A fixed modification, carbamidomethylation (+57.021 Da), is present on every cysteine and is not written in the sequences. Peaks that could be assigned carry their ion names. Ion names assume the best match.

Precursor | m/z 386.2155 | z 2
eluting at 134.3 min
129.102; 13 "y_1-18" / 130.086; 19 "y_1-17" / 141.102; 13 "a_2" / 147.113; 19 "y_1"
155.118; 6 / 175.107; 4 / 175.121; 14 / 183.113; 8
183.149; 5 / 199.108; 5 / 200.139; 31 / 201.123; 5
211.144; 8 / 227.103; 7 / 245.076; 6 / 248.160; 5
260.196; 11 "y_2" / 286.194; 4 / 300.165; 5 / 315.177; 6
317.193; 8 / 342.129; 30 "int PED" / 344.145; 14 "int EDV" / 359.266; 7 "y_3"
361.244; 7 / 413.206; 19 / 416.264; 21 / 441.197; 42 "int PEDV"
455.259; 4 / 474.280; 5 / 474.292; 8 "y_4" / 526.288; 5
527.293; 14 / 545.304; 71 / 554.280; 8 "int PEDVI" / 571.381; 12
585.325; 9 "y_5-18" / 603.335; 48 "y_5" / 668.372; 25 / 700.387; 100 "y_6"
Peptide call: APEDVIK
Match confidence: secure
Alternatives: -
Precursor mass error: -1.3 ppm
Intensity explained: 52%
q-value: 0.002
Protein's organism: Schaalia odontolytica
Termini: one end was not made by the enzyme

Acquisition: Organism of origin: Schaalia odontolytica. Recorded for this sample: material: cell wall; medium: brain heart infusion (BHI) broth; time: 24 h growth; extract: mutanolysin-released cell wall proteins. Proteolysis: trypsin. Mass spectrometer: Orbitrap Fusion.